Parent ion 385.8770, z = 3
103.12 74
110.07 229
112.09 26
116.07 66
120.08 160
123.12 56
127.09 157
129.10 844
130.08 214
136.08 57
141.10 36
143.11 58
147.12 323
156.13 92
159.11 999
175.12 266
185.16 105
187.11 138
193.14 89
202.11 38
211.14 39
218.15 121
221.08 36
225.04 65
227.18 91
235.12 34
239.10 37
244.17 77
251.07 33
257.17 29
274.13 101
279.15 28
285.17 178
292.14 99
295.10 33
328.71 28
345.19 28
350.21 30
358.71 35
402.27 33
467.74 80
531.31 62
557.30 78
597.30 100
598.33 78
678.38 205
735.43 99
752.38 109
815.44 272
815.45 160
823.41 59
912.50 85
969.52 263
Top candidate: SVGPHFELAAK
Confidence in the match: 99%
Mods: none; Mass error: +0.7 ppm; Bonds covered: 8 of 10; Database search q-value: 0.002; Residues the ladder does not order: S1-V2, L8-A9
Peak annotations: 159.11: a2; 129.10: y1-H2O; 147.12: y1; 815.44: y7; 969.52: y9; 110.07: immonium H; 678.38: y6; 120.08: immonium F; 218.15: y2; 292.14: int(GPH); 912.50: y8; 531.31: y5; 235.12: int(PH); 402.27: y4

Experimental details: The proteins underwent trypsin digestion.